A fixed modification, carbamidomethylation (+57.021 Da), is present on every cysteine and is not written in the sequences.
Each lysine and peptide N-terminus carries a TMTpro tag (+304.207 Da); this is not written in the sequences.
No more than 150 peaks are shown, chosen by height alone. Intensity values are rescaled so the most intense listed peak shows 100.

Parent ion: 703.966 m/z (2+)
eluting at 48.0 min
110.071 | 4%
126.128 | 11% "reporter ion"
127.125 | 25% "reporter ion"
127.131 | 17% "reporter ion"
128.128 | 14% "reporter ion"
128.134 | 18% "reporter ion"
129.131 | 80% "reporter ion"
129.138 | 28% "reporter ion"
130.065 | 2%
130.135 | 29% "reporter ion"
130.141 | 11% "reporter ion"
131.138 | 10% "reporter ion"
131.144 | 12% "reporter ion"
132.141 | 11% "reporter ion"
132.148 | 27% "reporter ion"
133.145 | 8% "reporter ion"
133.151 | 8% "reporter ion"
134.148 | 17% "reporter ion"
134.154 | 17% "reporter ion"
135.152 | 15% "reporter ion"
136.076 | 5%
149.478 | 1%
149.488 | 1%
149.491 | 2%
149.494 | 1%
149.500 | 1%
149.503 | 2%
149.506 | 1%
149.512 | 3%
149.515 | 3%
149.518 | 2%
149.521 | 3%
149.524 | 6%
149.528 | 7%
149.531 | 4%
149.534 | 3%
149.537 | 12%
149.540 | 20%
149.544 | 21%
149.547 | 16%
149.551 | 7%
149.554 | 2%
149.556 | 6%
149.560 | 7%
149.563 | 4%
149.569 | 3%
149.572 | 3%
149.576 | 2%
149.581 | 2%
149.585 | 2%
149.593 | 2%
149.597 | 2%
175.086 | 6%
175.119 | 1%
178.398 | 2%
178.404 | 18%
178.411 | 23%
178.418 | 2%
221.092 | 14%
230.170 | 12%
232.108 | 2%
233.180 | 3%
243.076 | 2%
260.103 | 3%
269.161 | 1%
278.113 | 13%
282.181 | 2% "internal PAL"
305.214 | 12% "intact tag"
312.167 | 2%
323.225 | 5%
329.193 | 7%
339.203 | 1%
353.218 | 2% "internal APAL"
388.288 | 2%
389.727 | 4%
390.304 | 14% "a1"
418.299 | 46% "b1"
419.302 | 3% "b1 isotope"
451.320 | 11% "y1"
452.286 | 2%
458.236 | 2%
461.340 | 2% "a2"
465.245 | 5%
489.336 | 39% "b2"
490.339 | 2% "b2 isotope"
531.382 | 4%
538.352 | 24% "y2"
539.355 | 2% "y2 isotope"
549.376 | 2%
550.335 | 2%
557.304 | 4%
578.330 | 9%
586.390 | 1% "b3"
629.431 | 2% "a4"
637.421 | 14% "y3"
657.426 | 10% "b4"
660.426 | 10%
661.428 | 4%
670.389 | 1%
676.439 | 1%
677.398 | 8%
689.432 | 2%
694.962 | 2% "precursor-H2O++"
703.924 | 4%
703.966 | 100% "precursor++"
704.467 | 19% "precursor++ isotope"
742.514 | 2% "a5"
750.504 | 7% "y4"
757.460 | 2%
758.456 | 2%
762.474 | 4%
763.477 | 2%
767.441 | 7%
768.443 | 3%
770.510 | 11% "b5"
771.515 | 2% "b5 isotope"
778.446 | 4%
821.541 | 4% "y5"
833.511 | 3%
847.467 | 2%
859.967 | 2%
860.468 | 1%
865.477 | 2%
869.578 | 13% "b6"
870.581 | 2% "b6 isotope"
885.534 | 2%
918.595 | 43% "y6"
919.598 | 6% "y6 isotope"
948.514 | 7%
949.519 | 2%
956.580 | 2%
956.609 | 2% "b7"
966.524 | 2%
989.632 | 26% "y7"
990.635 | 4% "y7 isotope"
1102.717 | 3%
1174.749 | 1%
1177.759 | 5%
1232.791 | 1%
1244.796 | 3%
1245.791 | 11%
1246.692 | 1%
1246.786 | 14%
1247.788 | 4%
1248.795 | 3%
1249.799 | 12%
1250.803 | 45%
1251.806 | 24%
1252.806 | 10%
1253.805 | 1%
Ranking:
  IAPALVSK - very strong
Modifications: only the fixed ones
Formula: C53[13C]14H117N11[15N]4O16
Calculated monoisotopic mass: 1405.9154 Da
Matched intensity: 60%
Bond coverage: 7 of 7
Taxon: Homo sapiens
Neutral mass: 1405.917 Da
Termini: one end was not made by the enzyme
Residues whose order the peaks leave open: none

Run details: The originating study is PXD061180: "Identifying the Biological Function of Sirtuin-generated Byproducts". Source species: Homo sapiens. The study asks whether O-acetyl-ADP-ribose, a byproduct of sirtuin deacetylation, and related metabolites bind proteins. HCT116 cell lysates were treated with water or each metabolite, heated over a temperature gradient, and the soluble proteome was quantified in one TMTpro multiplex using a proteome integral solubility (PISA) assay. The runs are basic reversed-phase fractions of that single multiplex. Conditions of this sample: strain: HCT116; material: cell lysate; extract: soluble fraction after 48-58 °C heat gradient; multiplexed treatments: water control, O-acetyl-ADP-ribose, ADP-ribose, nicotinamide, NAD, AMP (1 mM each). Proteins were proteolysed with trypsin. Acquisition: HCD on Orbitrap Fusion Lumos.